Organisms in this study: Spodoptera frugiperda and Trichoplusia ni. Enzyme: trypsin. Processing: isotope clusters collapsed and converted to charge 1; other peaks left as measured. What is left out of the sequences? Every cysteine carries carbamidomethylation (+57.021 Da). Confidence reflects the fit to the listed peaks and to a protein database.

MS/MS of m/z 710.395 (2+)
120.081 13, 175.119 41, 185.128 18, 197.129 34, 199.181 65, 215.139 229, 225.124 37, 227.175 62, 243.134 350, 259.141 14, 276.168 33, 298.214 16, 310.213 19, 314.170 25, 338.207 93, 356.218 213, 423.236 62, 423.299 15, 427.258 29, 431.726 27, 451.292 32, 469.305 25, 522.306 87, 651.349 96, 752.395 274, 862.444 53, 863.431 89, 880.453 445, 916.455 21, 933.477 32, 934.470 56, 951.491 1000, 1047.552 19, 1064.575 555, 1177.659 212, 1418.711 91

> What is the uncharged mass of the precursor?
That works out to 1418.775 Da: (m/z − 1.00728) × 2.

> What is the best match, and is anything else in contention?
ELLLAQTEVFTR (prob. 99%)

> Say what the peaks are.
175.119 y1, 276.168 y2, 423.236 y3, 522.306 y4, 651.349 y5, 752.395 y6, 880.453 y7, 951.491 y8, 1064.575 y9, 1177.659 y10, 243.134 b2, 356.218 b3, 469.305 b4, 259.141 y2-NH3, 862.444 y7-H2O, 863.431 y7-NH3, 431.726 y7-H2O 2+, 933.477 y8-H2O, 934.470 y8-NH3, 1047.552 y9-NH3, 225.124 b2-H2O, 338.207 b3-H2O, 451.292 b4-H2O, 215.139 a2, 185.128 internal LA, 199.181 internal LL-CO, 227.175 internal LL, 298.214 internal LLA, 120.081 immonium F

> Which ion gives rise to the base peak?
Ion: y8. m/z: 951.491. Corresponds to the last 8 residues (AQTEVFTR), charge 1+.

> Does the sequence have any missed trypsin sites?
Missed cleavages: none.

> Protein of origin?
Pre-mRNA-splicing factor SLU7 (LOC118276427, A0A2H1WRM1, Spodoptera frugiperda), residues 361 to 372; it is shared, with other genes numbering 1.

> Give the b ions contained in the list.
b2, b3 and b4.